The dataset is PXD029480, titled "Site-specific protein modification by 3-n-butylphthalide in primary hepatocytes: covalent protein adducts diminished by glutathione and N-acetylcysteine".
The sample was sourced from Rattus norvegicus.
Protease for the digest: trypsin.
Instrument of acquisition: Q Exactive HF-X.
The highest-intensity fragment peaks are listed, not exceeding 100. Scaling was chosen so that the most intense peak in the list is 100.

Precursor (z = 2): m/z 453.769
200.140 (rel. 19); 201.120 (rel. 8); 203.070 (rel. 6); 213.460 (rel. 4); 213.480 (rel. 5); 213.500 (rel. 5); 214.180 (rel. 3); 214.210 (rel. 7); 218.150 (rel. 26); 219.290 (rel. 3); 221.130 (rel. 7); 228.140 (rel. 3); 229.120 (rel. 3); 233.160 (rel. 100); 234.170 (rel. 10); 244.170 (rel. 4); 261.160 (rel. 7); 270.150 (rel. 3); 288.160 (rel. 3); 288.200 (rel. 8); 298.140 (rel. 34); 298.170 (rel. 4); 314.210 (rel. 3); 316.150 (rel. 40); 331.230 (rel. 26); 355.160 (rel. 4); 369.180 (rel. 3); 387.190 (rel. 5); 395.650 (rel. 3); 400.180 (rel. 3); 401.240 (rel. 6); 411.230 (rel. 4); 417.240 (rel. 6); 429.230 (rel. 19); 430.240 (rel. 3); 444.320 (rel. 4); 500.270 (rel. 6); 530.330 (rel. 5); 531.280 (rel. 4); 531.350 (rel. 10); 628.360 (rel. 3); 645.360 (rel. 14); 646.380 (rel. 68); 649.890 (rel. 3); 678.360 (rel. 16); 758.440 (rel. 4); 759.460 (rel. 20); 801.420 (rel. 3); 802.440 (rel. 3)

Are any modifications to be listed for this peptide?
None.

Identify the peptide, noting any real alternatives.
1. FIDSIIAK: 99%

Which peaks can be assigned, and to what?
646.380 is y(6), 316.150 is int IDS, 298.140 is int IDS-H2O, 331.230 is y(3), 218.150 is y(2), 759.460 is y(7), 200.140 is y(2)-H2O, 531.350 is y(5), 201.120 is y(2)-NH3, 261.160 is b(2), 444.320 is y(4), 314.210 is y(3)-NH3, 628.360 is y(6)-H2O